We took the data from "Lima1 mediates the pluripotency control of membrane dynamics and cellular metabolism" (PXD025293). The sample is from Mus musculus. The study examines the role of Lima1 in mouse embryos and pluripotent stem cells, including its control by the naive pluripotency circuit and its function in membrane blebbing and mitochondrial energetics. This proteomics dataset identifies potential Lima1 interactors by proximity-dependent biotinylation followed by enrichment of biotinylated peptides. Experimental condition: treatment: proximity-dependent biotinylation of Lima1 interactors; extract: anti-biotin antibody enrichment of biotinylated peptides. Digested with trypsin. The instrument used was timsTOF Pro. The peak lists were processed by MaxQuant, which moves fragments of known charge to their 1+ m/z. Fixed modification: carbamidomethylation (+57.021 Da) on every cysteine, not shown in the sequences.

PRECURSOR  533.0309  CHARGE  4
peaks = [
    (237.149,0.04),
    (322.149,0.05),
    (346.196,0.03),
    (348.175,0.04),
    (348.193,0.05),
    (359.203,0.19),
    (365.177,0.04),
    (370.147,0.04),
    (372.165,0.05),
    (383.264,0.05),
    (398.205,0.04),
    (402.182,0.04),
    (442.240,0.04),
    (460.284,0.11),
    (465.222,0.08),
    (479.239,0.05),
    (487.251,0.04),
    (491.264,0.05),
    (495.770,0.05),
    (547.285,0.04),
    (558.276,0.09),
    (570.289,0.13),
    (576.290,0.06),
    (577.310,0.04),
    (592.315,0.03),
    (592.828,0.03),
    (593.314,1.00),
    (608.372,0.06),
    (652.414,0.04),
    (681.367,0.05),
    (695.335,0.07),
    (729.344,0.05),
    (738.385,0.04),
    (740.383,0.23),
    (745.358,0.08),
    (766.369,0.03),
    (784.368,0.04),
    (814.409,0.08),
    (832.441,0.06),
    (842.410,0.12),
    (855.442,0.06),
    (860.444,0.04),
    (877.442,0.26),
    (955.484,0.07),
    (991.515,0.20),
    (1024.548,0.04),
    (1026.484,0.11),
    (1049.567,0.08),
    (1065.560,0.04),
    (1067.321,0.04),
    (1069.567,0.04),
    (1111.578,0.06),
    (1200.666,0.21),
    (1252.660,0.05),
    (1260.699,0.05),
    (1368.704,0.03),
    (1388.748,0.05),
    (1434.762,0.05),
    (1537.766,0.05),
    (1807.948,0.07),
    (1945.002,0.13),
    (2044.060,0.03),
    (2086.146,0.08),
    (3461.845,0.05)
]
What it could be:
- SPHVHHFSPIIHFPHPSR, probability 0.99
Molecular formula: C100H141N31O22; Calculated monoisotopic mass: 2128.0867 Da; Precursor mass error: +3.6 ppm; Cleavages seen: 13 of 17; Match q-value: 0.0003; Protein match: Torsin-2A (Tor2a, Q8R1J9); Residues: 117-134
Identified fragments:
b_3: 322.149
b_6 2+: 348.175
y_3: 359.203
int. HFS: 372.165
b_8 2+: 465.222
y_4-NH3: 479.239
y_8-NH3 2+: 487.251
y_8 2+: 495.770
b_5: 558.276
b_10 2+: 570.289
y_5-NH3: 576.290
y_10-NH3 2+: 592.315
y_5: 593.314
y_17 3+: 681.367
b_6: 695.335
y_6: 740.383
a_7: 814.409
b_7: 842.410
y_7: 877.442
b_9: 1026.484
y_10: 1200.666
b_11: 1252.660
y_12: 1434.762
y_15: 1807.948
y_16: 1945.002